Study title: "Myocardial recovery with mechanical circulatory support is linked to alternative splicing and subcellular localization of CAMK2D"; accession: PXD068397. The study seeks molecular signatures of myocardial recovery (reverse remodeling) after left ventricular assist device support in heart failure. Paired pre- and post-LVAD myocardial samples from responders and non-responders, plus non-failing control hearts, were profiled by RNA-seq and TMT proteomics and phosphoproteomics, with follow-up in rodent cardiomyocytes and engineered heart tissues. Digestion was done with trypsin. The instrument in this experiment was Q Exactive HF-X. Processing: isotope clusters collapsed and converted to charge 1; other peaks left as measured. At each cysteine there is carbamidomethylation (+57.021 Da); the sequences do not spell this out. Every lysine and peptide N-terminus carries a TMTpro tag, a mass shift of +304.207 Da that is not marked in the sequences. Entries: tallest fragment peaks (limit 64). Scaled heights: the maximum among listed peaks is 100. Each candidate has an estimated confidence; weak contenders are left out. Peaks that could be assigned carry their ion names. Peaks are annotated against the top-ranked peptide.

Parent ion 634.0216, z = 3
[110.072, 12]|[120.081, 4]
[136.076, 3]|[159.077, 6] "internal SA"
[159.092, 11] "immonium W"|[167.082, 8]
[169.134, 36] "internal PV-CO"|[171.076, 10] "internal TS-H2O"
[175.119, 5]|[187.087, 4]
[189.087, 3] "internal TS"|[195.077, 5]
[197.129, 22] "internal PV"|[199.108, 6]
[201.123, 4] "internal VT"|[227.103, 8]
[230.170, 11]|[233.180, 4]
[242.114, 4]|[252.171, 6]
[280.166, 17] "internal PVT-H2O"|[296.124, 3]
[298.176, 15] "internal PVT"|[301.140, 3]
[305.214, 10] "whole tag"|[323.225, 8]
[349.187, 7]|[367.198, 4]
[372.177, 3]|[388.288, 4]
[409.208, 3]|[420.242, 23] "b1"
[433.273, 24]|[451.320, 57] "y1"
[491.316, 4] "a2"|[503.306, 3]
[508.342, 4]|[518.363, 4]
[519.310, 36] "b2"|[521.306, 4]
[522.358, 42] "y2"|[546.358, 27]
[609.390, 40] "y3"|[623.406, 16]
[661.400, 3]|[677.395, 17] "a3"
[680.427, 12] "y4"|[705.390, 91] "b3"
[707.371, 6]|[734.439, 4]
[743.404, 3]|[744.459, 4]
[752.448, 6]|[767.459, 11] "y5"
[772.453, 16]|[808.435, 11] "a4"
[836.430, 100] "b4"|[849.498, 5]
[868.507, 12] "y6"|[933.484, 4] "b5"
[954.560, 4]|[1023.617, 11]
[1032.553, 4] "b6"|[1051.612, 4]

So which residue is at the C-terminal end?
Lysine, symbol K.

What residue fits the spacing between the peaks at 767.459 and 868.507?
The observed gap, 101.048, agrees with the residue mass of threonine (T), 101.048.

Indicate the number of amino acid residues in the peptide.
12 amino acid residues.

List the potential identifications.
DVWMPVTSASAK, very high, 99%

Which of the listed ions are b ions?
b1, b2, b3, b4, b5 and b6.